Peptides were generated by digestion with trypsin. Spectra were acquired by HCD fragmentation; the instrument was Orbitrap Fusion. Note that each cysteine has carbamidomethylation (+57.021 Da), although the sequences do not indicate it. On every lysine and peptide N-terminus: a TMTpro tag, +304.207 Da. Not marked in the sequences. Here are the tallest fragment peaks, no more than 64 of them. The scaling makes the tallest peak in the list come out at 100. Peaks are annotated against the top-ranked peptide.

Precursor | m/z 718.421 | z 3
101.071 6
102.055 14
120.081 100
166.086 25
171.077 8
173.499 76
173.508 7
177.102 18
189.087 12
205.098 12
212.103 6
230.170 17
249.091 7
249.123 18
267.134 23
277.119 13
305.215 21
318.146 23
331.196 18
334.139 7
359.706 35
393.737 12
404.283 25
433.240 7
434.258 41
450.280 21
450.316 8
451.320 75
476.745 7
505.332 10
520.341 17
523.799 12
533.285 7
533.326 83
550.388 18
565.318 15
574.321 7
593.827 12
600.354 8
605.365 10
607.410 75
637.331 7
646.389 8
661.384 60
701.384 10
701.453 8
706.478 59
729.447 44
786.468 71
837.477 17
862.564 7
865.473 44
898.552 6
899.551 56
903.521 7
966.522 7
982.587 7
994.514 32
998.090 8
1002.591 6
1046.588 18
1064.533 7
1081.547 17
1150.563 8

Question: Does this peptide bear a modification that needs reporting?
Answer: Yes. Present: oxidation on M7.

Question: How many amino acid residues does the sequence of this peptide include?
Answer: Length: 16 residues.

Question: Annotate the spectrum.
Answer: 451.320 (y1 +K) | 550.388 (y2 +V) | 607.410 (y3 +G) | 706.478 (y4 +V) | 862.564 (y6 +GV) | 404.283 (b1 +V) | 533.326 (b2 +E) | 729.447 (b4 +PV) | 786.468 (b5 +G) | 899.551 (b6 +L) | 1046.588 (b7 +M[Oxidation]) | 982.587 (b7-CH4SO) | 505.332 (a2) | 701.453 (a4) | 318.146 (internal GLM[Oxidation]) | 102.055 (imm(E)) | 305.215 (whole tag)

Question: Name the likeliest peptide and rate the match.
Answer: VEPVGLM[Oxidation]TGSGVVGVK [99%]

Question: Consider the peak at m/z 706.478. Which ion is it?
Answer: m/z 706.478 = y4; the last 4 residues (VGVK), charge 1+.

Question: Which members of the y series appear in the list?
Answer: y1, y2, y3, y4 and y6.

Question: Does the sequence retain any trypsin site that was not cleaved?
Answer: No site was missed.